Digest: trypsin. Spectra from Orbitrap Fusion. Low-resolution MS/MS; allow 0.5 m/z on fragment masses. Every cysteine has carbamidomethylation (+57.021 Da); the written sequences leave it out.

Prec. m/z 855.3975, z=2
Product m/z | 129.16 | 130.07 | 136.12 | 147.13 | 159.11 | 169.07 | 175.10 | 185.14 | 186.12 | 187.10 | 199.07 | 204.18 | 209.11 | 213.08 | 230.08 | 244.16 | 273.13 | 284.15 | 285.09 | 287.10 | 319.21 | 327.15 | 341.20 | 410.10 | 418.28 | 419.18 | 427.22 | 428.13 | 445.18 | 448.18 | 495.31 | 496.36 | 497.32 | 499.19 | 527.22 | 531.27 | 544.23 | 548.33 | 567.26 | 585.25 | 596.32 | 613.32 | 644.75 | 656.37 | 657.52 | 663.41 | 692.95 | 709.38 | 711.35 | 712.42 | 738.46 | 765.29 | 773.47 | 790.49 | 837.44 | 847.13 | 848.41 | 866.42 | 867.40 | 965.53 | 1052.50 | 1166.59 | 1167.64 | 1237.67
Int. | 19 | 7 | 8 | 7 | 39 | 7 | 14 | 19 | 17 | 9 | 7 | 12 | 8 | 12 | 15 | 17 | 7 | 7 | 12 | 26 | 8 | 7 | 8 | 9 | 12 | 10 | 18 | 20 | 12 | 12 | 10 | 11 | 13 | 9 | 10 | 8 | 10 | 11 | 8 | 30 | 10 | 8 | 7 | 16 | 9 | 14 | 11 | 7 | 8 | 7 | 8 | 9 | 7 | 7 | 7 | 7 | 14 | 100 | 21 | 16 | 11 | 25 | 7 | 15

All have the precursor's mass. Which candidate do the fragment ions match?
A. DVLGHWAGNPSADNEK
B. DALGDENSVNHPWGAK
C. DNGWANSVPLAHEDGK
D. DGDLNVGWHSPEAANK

Option C, DNGWANSVPLAHEDGK. Matched ions (b and y): 3 for A, 2 for B, 16 for C and 4 for D.

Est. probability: 99%
Annotated peaks:
* 866.42 = y8
* 159.11 = Imm-W
* 585.25 = y5
* 287.10 = b3
* 1166.59 = y11
* 867.40 = y8 M+1
* 129.16 = y1-H2O
* 656.37 = y6
* 965.53 = y9
* 1237.67 = y12
* 230.08 = b2
* 848.41 = y8-H2O
* 448.18 = y4
* 204.18 = y2
* 445.18 = a4
* 213.08 = b2-NH3
* 1052.50 = y10
* 544.23 = b5
* 527.22 = b5-NH3
* 657.52 = y6 M+1
* 319.21 = y3
* 567.26 = y5-H2O
* 147.13 = y1
* 1167.64 = y11 M+1